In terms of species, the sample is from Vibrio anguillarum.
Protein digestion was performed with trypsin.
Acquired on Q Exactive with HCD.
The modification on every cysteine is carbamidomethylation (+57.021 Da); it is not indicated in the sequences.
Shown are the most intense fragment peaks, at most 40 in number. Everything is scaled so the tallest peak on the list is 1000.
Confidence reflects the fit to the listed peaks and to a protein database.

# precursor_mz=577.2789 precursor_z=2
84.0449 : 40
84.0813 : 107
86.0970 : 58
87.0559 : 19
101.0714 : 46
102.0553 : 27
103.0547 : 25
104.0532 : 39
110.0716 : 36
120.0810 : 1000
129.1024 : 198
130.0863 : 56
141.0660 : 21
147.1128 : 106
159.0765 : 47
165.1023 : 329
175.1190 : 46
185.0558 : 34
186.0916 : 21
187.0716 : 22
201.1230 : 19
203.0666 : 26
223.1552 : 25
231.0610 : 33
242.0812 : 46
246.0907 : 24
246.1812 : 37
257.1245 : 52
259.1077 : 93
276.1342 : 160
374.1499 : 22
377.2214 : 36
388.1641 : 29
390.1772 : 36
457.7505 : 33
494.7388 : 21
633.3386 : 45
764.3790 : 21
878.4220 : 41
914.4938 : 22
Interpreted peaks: 84.04 imm. Q-NH3, 84.08 imm. K-NH3, 87.06 imm. N, 101.07 imm. Q, 104.05 imm. M, 120.08 imm. F, 129.10 y1-H2O, 130.09 y1-NH3, 147.11 y1, 246.09 internal NM, 246.18 y2, 257.12 internal GAQ, 259.11 b2-NH3, 276.13 b2, 374.15 internal QNM, 377.22 y3, 388.16 internal MGAQ, 390.18 b3, 633.34 y6, 764.38 y7, 878.42 y8
Plausible peptides: {"FQNMGAQMVK": "99%"}
Mods: none
Formula: C49H80N14O14S2
Error: +1.1 ppm
Backbone bonds with an ion: 6 of 9
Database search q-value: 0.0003
Source protein: Chaperonin GroEL (groL, A0ABD4KMS5)
Observed mass: 1152.543 Da
Stretches of unproven order: F1-Q2, G5-Q7